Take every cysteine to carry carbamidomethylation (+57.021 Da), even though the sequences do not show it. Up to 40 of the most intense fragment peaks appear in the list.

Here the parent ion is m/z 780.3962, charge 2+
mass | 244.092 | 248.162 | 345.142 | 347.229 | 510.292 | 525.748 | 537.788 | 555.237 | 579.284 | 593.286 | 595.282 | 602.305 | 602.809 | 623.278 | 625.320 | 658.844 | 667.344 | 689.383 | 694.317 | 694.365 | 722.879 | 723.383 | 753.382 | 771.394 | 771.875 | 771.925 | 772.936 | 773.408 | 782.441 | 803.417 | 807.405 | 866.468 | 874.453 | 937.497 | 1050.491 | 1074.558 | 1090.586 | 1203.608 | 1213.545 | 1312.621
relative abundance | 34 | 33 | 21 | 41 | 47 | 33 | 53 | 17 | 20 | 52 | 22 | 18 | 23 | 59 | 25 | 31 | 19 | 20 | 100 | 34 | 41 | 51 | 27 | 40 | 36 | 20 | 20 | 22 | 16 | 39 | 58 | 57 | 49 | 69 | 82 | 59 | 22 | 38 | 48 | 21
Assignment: DGAIEHAIQDYVTK (99%)
Mods: none; Theoretical neutral mass: 1558.7627 Da; Explained intensity: 78%; Bonds covered: 12 of 13; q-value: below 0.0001; Order not fixed by the main ion series: T13-K14
Labelled peaks: 694.317 b7, 1050.491 b10, 937.497 y8, 623.278 b6, 1074.558 y9, 807.405 b8, 866.468 y7, 537.788 y9^2, 723.383 y13^2 13C, 1213.545 b11, 510.292 y4, 722.879 y13^2, 347.229 y3, 771.394 precursor-H2O^2, 1203.608 y10, 771.875 precursor-NH3^2, 694.365 y12^2, 244.092 b3, 248.162 y2, 525.748 b10^2, 658.844 y11^2, 753.382 y6, 625.320 y5, 602.809 y10^2 13C, 595.282 a6, 1312.621 b12, 602.305 y10^2

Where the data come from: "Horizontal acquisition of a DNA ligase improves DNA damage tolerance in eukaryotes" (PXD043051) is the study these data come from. Species sampled: Adineta vaga. Sample details: material: whole animal soluble protein extract. Digestion protease: trypsin. The measurements were made on timsTOF Pro.